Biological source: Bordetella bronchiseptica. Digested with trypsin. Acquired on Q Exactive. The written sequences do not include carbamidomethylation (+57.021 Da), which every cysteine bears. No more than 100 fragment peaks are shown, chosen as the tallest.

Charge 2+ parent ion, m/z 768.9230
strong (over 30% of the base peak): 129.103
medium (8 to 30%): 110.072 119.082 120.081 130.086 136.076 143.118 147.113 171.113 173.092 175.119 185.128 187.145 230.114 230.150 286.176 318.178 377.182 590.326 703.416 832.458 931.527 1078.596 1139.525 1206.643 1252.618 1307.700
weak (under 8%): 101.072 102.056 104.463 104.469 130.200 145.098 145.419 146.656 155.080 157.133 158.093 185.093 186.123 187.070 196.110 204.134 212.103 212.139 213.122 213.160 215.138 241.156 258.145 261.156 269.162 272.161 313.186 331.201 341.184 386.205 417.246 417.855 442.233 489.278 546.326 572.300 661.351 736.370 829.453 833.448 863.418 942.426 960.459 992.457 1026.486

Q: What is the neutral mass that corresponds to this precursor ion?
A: Mass (neutral) 1535.831 Da, computed as (m/z − 1.00728) × 2.

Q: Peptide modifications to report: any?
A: No modifications to list.

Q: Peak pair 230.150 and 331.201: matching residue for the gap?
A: A difference of 101.051 is observed; it matches threonine (T), residue mass 101.048.

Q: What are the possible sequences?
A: TKTQFVEITSAGVR, probability 99%

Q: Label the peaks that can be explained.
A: 101.072: imm. Q, 102.056: imm. E, 120.081: imm. F, 158.093: y1-NH3, 175.119: y1, 212.139: b2-H2O, 213.122: b2-NH3, 230.150: b2, 313.186: b3-H2O, 331.201: b3, 377.182: internal TQF, 442.233: b4-NH3, 489.278: y5, 590.326: y6, 703.416: y7, 832.458: y8, 931.527: y9, 1078.596: y10, 1206.643: b11, 1307.700: y12

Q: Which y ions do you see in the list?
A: y1, y5, y6, y7, y8, y9, y10 and y12.

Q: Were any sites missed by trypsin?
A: n = 1; after K2.

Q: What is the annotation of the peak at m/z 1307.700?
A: At m/z 1307.700 the ion is y12, which denotes the last 12 residues (TQFVEITSAGVR), charge 1+.